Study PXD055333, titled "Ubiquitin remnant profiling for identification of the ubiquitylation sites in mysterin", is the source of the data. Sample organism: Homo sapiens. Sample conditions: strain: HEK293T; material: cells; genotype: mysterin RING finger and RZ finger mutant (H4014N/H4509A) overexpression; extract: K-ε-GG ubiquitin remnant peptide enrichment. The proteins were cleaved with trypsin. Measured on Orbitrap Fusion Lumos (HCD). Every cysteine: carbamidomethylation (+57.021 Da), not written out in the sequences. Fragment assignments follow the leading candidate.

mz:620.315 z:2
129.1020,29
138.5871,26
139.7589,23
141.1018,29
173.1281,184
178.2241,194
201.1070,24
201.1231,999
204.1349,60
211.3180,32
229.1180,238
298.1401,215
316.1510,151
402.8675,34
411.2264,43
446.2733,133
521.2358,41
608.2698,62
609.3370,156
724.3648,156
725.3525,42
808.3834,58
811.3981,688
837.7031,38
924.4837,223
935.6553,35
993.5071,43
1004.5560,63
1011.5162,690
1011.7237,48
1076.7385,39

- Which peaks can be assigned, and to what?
  a2 201.1231; y8 1011.5162; y6 811.3981; b2 229.1180; y7 924.4837; b3-H2O 298.1401; y5 724.3648; y4 609.3370; b3 316.1510; y3 446.2733; int(SDYK[+114.0429]) 608.2698; y2 204.1349; b4-H2O 411.2264; y8-H2O 993.5071; int(DYK[+114.0429]) 521.2358; y1-H2O 129.1020

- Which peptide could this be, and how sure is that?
  DISLSDYK[+114.0429]GK
Estimated confidence: 0.99

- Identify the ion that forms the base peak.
  At m/z 201.1231: a2, corresponding to the first 2 residues (DI), charge 1+, minus CO.